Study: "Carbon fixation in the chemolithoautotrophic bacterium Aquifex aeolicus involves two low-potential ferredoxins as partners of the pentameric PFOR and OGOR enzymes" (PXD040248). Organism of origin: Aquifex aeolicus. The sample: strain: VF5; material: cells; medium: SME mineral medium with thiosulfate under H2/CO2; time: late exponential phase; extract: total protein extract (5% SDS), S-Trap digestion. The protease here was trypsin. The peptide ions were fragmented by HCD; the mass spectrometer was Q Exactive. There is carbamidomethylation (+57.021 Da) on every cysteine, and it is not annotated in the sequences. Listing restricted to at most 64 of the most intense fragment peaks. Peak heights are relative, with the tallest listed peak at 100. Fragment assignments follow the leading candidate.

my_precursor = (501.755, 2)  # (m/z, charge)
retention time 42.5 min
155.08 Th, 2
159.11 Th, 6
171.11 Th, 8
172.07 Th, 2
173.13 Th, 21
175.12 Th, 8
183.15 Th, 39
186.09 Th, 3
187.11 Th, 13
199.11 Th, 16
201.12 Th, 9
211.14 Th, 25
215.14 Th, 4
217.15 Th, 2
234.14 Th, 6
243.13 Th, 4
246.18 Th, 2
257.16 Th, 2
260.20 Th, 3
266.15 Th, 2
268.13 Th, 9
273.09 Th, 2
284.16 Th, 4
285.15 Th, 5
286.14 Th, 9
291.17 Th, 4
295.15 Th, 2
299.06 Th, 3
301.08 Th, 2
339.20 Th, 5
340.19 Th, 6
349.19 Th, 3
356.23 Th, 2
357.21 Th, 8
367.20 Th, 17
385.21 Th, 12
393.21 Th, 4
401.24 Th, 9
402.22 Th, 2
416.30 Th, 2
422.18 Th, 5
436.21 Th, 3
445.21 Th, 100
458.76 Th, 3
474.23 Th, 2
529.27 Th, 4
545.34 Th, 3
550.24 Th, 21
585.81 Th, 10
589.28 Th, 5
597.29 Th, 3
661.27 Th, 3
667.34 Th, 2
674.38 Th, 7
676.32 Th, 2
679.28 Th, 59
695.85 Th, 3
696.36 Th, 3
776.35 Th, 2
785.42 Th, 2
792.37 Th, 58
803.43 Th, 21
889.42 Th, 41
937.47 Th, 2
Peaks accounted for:
* 175.12 = y1
* 422.18 = y3
* 550.24 = y4
* 679.28 = y5
* 792.37 = y6
* 889.42 = y7
* 445.21 = y7^2
* 211.14 = b2
* 661.27 = y5-H2O
* 436.21 = y7-H2O^2
* 183.15 = a2
* 215.14 = internal-LE-CO
* 243.13 = internal-LE
* 340.19 = internal-PLE
Rank 1: IPLEQCSR, 0.99
Monoisotopic mass: 1001.4964 Da | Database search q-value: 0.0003 | Measured neutral mass: 1001.495 Da | Order taken from the database: C6-S7